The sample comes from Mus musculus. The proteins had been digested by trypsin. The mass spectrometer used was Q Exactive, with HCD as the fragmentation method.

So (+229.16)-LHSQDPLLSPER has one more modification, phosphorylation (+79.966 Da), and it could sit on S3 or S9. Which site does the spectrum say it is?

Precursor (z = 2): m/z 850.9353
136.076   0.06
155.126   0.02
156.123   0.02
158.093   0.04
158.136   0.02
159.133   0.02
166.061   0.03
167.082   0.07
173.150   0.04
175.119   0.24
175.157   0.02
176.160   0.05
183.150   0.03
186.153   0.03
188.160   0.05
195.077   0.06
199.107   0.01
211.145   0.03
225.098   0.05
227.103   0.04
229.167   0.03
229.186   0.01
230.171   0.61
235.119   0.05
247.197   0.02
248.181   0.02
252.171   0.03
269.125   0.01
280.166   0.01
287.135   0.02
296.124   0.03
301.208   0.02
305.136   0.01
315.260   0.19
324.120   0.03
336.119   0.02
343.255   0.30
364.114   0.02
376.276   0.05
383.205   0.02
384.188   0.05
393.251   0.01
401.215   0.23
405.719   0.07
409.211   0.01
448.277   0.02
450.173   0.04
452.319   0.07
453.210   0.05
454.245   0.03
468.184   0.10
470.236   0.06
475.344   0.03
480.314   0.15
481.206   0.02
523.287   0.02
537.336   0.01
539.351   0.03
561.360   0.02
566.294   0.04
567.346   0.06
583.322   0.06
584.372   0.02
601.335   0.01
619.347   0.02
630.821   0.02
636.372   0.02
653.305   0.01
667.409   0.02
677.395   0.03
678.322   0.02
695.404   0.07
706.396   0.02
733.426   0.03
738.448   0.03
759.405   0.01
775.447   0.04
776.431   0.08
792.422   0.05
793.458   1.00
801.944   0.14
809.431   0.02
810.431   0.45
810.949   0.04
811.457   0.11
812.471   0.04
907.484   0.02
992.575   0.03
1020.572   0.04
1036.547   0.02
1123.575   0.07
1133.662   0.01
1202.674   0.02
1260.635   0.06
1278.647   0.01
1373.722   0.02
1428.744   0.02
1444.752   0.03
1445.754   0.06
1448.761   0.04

The peptide is (+229.16)-LHSQDPLLS(+79.97)PER, with the modification on S9. There is a fit between b3 at 567.346, b4 at 695.404 and b5 at 810.431 and S9, and none between b3 at 567.346, b4 at 695.404 and b5 at 810.431 and S3.

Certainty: near certain, 99%
Interpreted peaks: {"y1-NH3": 158.093, "y1": 175.119, "PL-CO internal": 183.150, "PE-CO internal": 199.107, "PL internal": 211.145, "HS internal": 225.098, "PE internal": 227.103, "whole tag": 230.171, "y2-NH3": 287.135, "a1": 315.260, "b1": 343.255, "y3-H2O": 383.205, "y3-NH3": 384.188, "y3": 401.215, "a2": 452.319, "b6^2": 454.245, "HSQD internal": 468.184, "y4-H3PO4": 470.236, "b2": 480.314, "a3": 539.351, "b3": 567.346, "y5-H3PO4": 583.322, "y11-H3PO4^2": 630.821, "a4": 667.409, "b4-H2O": 677.395, "b4": 695.404, "b5-H2O": 792.422, "y7-H3PO4": 793.458, "p-H3PO4^2": 801.944, "b5": 810.431, "b6": 907.484, "a7": 992.575, "b7": 1020.572, "y9-H3PO4": 1036.547, "y10-H3PO4": 1123.575, "b8": 1133.662, "b9-H3PO4": 1202.674, "y11-H3PO4": 1260.635}